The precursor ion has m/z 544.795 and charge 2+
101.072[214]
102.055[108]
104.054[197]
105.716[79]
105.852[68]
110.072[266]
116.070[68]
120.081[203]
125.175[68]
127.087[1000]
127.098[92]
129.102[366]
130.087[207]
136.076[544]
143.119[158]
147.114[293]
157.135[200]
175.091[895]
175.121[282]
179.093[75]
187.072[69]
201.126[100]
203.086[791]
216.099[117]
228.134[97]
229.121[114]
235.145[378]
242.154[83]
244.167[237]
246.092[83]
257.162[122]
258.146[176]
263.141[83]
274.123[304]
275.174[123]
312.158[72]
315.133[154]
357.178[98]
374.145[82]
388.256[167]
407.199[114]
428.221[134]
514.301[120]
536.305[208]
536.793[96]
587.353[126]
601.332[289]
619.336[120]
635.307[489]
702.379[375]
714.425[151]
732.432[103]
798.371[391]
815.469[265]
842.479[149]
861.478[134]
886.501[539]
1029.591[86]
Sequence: AMALDAQLQK
Estimated confidence: 0.99
PTMs: none
Chemical formula: C46H81N13O15S
Calculated mass: 1087.5696 Da
Share of listed intensity explained: 42%
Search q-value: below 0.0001
From protein: Triacylglycerol lipase 2 (TGL2, P54857)
Neutral mass: 1087.575 Da
Peaks accounted for:
m/z 101.07: Q immonium
m/z 104.05: M immonium
m/z 129.10: y1-H2O+
m/z 130.09: y1-NH3+
m/z 147.11: y1+
m/z 175.09: a2+
m/z 203.09: b2+
m/z 257.16: y2-H2O+
m/z 258.15: y2-NH3+
m/z 274.12: b3+
m/z 275.17: y2+
m/z 315.13: int(DAQ)
m/z 388.26: y3+
m/z 587.35: y5+
m/z 702.38: y6+
m/z 815.47: y7+
m/z 886.50: y8+

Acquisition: In terms of species, the sample is from Saccharomyces cerevisiae. Experimental condition: material: mitochondria; genotype: wild type; method: Orbitrap Exploris 480, DDA positive mode. Cleaved with trypsin. Fragmentation was done with HCD.